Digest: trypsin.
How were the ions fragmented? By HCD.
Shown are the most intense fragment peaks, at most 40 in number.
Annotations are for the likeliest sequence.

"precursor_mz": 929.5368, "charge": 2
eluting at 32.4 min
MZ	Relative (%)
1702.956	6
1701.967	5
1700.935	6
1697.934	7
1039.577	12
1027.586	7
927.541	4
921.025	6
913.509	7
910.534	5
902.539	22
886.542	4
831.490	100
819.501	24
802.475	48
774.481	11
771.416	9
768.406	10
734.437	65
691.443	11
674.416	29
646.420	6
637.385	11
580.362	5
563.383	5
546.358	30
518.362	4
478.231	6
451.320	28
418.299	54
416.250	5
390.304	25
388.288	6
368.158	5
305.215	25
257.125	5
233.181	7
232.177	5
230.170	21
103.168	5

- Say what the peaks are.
  451.32 is y1 +K(+304.21), 580.36 is y2 +E, 637.39 is y3 +G, 734.44 is y4 +P, 831.49 is y5 +P, 416.25 is y5(2+), 418.30 is b1 +(+304.21)-I, 546.36 is b2 +Q, 674.42 is b3 +Q, 802.48 is b4 +Q, 1027.59 is b6 +QP, 910.53 is y6-H2O, 1039.58 is y7-NH3, 913.51 is b5-NH3, 390.30 is a1, 518.36 is a2, 646.42 is a3, 774.48 is a4, 921.03 is p-NH3(2+), 257.13 is internal-QQ, 478.23 is internal-PPPGE, 305.22 is intact tag

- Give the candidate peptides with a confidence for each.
  (+304.21)-IQQQQPPPGEK(+304.21) (99%)

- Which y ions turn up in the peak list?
  y1, y2, y3, y4 and y5.

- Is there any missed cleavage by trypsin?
  None.

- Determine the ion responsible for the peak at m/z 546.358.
  Identity of m/z 546.358: b2 - the first 2 residues (IQ), charge 1+.